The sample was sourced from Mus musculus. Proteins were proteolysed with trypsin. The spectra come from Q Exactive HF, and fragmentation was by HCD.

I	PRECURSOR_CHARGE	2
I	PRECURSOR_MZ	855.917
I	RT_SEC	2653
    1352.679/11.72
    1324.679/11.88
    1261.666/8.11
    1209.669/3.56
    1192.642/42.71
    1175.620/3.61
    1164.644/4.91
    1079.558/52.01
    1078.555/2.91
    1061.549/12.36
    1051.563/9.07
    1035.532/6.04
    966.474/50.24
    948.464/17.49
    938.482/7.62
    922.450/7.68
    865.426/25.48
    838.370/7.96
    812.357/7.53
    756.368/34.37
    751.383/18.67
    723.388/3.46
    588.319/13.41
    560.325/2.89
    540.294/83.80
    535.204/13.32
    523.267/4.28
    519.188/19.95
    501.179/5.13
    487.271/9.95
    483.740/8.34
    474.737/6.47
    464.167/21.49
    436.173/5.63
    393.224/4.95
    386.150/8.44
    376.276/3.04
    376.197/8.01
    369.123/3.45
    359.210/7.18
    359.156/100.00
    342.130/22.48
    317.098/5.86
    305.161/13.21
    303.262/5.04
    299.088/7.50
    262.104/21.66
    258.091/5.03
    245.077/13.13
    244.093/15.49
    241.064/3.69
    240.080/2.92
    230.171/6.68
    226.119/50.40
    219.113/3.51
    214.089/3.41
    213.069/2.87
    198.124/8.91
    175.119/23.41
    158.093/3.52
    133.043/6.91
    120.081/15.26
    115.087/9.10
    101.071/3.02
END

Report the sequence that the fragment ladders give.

Precursor m/z 855.917, charge 2+, neutral mass 1709.819 Da.

y series from the C-terminal end, starting value H2O + H+ (19.018):
y2 262.104: +243.086 = a gap that could be D + Q, or E + N, or G + W
y3 359.156: +97.052 = P
y4 519.188: +160.032 = C(+57.02)
Subtract the last y ion from the whole peptide (MH+): 1191.64 = a gap that this step does not resolve

The b series is read from the N-terminus and starts from a proton (1.007):
b1 359.210: +358.203 = E with the terminal +229.16
b2 487.271: +128.061 = Q
b3 588.319: +101.048 = T
b4 751.383: +163.064 = Y
b5 865.426: +114.043 = N
b6 966.474: +101.048 = T
b7 1079.558: +113.084 = L/I
b8 1192.642: +113.084 = L/I
b9 1352.679: +160.037 = C(+57.02)
Delta (MH+ - H2O - last b): 340.14 = a gap that this step does not resolve

The steps fix [TMT6plex]-EQTYNTLLC[Carbamidomethyl]P[243.086 Da], where a mass stands for residues that they leave open. Leu and Ile weigh the same, so both are written L.

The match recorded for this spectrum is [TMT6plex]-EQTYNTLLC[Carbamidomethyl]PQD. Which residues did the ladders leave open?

Gap 243.086 -> QD (243.086)
Whole peptide: calculated 1709.813 Da, measured 1709.819.

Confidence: 99%
Matched peaks:
y2	262.104
y3	359.156
y4	519.188
b1	359.210
b2	487.271
b3	588.319
b4	751.383
b5	865.426
b6	966.474
b7	1079.558
b8	1192.642
b9	1352.679
y2-H2O	244.093
y2-NH3	245.077
y3-NH3	342.130
y4-H2O	501.179
b6-H2O	948.464
b7-H2O	1061.549
b8-NH3	1175.620
a3	560.325
a4	723.388
a6	938.482
a7	1051.563
a8	1164.644
a9	1324.679
int PQ-CO	198.124
int PQ	226.119
int C[Carbamidomethyl]P	258.091
int C[Carbamidomethyl]PQ	386.150
immonium Q	101.071
immonium C(cam)	133.043
whole tag	230.171